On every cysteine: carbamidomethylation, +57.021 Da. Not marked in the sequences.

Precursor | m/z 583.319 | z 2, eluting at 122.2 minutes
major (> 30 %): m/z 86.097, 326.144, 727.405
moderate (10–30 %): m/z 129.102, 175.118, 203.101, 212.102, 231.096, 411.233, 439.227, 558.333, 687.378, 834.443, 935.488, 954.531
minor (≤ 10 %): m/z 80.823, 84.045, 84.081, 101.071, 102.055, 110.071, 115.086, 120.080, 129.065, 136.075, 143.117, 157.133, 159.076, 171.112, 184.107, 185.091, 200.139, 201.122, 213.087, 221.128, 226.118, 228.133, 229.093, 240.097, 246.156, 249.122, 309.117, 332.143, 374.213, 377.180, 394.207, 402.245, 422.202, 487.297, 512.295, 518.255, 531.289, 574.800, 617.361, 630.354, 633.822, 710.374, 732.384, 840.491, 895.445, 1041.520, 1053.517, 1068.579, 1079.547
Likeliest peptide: PNNLPVELNR
Conf.: 0.99
Other candidates: none in contention
Elemental formula: C50H84N16O16
Theoretical neutral mass: 1164.6251 Da
Share of listed intensity explained: 56%
Precursor neutral mass: 1164.623 Da
Peptide ends: one end was not made by the enzyme
Peak identities: 84.045: imm E-H2O; 86.097: imm L/I; 102.055: imm E; 175.118: y1; 184.107: a2; 200.139: NL-CO internal; 212.102: b2; 228.133: NL internal; 229.093: NN internal; 309.117: b3-NH3; 326.144: b3; 402.245: y3; 411.233: a4; 422.202: b4-NH3; 439.227: b4; 531.289: y4; 574.800: prec-NH3²⁺; 630.354: y5; 710.374: y6-NH3; 727.405: y6; 840.491: y7; 954.531: y8; 1068.579: y9

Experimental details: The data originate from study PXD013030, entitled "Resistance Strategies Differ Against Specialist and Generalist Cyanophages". Recorded for this sample: organism: Synechococcus; treatment: cyanophage infection. Digest: trypsin. How were the spectra acquired? On Q Exactive, using HCD.